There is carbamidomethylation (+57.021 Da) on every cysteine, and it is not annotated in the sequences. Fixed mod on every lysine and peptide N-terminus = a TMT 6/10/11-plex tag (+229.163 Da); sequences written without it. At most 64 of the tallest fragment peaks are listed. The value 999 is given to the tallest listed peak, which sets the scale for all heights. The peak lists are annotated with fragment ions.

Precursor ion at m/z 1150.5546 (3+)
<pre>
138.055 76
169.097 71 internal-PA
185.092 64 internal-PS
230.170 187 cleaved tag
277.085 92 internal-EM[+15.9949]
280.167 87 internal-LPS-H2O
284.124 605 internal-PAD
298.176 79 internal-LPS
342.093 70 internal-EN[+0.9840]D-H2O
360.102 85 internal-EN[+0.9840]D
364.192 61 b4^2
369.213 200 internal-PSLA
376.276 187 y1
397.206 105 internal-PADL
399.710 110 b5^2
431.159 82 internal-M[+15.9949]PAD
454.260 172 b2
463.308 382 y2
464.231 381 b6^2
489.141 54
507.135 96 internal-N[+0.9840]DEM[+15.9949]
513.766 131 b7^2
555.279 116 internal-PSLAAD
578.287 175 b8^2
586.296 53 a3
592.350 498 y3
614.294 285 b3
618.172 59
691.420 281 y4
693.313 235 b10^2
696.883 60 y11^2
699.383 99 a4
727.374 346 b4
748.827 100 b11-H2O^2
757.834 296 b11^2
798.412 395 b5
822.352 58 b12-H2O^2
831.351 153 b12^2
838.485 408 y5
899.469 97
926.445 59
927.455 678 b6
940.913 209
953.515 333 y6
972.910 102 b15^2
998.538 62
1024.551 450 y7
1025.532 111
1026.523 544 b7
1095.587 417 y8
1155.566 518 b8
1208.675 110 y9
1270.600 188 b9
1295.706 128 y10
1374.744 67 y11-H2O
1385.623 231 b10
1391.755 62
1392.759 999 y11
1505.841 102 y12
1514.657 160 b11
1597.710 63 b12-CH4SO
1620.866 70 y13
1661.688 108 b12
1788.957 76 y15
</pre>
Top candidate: SHCIAEVEN[+0.9840]DEM[+15.9949]PADLPSLAADFVESK [almost certain]
Modified residues: deamidation on N9 and oxidation on M12 | Calculated mass: 3448.6420 Da | Error: -0.0 ppm | Intensity explained: 94% | Bonds covered: 24 of 26 | Protein match: Albumin (ALB, P02768) | Location: 311-337 | Species: Homo sapiens | Measured neutral mass: 3448.642 Da | Order not fixed by the main ion series: S1-H2, P13-A14

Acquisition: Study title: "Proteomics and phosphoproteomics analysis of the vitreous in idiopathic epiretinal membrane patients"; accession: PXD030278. The sample originates from Homo sapiens. Experimental condition: material: vitreous humor. The proteins underwent trypsin digestion. Note that the data were acquired on Orbitrap Exploris 480 with HCD fragmentation.